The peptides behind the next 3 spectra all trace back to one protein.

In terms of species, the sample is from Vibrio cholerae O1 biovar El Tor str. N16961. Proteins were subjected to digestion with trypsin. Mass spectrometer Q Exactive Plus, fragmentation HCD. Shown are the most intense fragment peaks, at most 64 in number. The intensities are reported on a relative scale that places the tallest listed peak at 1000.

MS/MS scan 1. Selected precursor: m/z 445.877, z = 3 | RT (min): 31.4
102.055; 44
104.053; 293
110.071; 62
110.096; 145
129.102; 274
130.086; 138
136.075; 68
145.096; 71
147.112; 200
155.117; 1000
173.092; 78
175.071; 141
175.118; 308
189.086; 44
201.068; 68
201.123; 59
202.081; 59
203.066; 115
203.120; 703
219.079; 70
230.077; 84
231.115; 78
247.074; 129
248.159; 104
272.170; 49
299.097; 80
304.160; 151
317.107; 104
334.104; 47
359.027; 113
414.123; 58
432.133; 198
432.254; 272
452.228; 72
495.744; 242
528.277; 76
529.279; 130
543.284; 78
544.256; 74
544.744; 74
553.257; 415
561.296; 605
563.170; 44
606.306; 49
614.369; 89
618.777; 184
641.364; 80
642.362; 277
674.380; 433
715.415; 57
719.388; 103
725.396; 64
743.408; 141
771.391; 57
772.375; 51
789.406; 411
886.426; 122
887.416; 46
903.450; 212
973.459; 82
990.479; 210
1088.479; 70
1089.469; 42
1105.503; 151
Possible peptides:
  VMDSNDIEKER - 99%
Interpreted peaks: a2 (203.120), y4 (561.296), y5 (674.380), y9++ (553.257), y6 (789.406), y1 (175.118), immonium M (104.053), y3 (432.254), y8++ (495.744), y7 (903.450), y8 (990.479), DSND internal (432.133), y10++ (618.777), y9 (1105.503), y2 (304.160), DS-CO internal (175.071), MD internal (247.074), y7-NH3 (886.426), DS internal (203.066), DSN internal (317.107), ND internal (230.077), y8-NH3 (973.459), DSN-H2O internal (299.097), b2 (231.115), y4-H2O (543.284), y9-NH3++ (544.744), y9-H2O++ (544.256), y7++ (452.228), MD-CO internal (219.079), y9-NH3 (1088.479), SN internal (202.081), y6-H2O (771.391), y6-NH3 (772.375), MDS internal (334.104), immonium E (102.055)

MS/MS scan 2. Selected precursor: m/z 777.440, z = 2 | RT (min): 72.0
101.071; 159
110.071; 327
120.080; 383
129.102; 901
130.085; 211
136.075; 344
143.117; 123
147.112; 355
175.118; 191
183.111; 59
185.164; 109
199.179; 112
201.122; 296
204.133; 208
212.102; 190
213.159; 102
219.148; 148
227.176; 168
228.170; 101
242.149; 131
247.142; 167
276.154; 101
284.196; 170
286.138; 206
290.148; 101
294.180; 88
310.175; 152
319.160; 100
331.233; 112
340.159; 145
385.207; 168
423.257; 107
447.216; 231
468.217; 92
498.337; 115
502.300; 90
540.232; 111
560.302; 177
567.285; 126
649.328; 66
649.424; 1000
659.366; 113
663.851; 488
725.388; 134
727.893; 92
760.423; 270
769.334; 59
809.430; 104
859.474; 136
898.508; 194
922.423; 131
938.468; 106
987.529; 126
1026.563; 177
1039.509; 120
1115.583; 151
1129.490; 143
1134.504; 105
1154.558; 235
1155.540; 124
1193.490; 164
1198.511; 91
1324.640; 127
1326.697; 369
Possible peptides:
  VKPNQQVTVIGADGK - 99%
Interpreted peaks: y1-H2O (129.102), y13++ (663.851), y13 (1326.697), y1 (147.112), y8 (760.423), y5 (447.216), y1-NH3 (130.085), y2 (204.133), y6 (560.302), immonium Q (101.071), y11 (1115.583), PNQ internal (340.159), y9 (859.474), IGA internal (242.149), y10 (987.529), PNQQV internal (567.285), y7 (659.366), b2 (228.170), y3 (319.160), y14++ (727.893), PNQQ internal (468.217)

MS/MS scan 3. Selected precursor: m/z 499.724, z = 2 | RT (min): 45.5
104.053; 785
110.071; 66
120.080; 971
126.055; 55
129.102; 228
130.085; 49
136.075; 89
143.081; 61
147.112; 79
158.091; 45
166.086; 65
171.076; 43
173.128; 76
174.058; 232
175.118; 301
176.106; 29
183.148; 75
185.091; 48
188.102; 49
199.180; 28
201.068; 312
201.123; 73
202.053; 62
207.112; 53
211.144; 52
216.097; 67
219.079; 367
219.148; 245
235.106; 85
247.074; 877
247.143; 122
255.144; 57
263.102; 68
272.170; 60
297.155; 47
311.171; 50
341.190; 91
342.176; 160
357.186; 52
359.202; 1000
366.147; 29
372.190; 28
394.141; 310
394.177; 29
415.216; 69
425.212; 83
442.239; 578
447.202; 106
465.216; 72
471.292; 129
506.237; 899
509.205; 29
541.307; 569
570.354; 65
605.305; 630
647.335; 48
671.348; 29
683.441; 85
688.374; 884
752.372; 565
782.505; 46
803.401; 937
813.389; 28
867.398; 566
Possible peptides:
  MDFVM[Oxidation]PSR - 99%
Interpreted peaks: y3 (359.202), immonium F (120.080), y7-CH4SO (803.401), y4 (506.237), y6-CH4SO (688.374), b2 (247.074), immonium M (104.053), y5 (605.305), y4-CH4SO (442.239), y5-CH4SO (541.307), y7 (867.398), y6 (752.372), a2 (219.079), b3 (394.141), y1 (175.118), FV-CO internal (219.148), y3-NH3 (342.176), FV internal (247.143), y3-H2O (341.190), DF-CO internal (235.106), DF internal (263.102), PS internal (185.091), y1-NH3 (158.091), a3 (366.147), DFVM[Oxidation] internal (509.205), FVM[Oxidation] internal (394.177)

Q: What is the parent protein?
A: Large ribosomal subunit assembly factor BipA (bipA, Q9KNJ4).

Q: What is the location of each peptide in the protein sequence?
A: VMDSNDIEKER (46-56), VKPNQQVTVIGADGK (235-249), MDFVMPSR (443-450).

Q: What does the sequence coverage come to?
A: Residue count: 34 covered of 609 total (6%).